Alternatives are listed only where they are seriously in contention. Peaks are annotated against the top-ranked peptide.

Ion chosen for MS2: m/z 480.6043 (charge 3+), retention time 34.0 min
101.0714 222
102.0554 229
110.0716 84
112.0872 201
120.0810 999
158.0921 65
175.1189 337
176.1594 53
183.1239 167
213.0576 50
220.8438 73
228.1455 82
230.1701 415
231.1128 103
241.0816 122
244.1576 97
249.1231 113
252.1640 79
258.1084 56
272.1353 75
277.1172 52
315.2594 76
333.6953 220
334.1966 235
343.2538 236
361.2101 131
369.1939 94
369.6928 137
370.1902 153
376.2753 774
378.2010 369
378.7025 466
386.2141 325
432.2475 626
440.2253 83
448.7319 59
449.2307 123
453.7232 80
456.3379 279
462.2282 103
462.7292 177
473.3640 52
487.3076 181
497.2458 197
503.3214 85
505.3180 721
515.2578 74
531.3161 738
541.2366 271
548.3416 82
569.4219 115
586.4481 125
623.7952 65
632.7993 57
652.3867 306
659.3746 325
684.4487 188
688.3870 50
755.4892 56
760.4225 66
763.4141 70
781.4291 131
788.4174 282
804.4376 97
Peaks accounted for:
376.2753,y1+ +K(tmt)
505.3180,y2+ +E
652.3867,y3+ +F
781.4291,y4+ +E
361.2101,b1+ +(tmt)-M
432.2475,b2+ +A
531.3161,b3+ +V
659.3746,b4+ +Q
788.4174,b5+ +E
487.3076,y2-H2O+
244.1576,y2-H2O++
763.4141,y4-H2O+
503.3214,a3+
760.4225,a5+
249.1231,EF-CO internal
258.1084,QE internal
277.1172,EF internal
101.0714,imm. Q
102.0554,imm. E
120.0810,imm. F
230.1701,tag ion
Likeliest peptide: (tmt)-MAVQEFEK(tmt) (very high)
Formula: C59[13C]8H108N12[15N]2O18S | Precursor mass error: +1.0 ppm | Share of listed intensity explained: 52% | Cleavages seen: 7 of 7 | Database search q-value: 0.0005 | Precursor neutral mass: 1438.791 Da | Order not fixed by the main ion series: none

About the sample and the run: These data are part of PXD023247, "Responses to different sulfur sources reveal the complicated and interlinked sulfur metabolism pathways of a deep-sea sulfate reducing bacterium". Sample: Oceanidesulfovibrio marinus. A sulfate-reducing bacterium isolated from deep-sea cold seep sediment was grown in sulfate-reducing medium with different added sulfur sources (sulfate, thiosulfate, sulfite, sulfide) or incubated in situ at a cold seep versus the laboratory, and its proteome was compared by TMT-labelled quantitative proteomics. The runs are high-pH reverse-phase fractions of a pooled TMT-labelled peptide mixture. Sample details: run type: fraction series; strain: CS1; material: cells. Digestion of the proteins employed trypsin. The spectra come from Q Exactive Plus, and fragmentation was by HCD.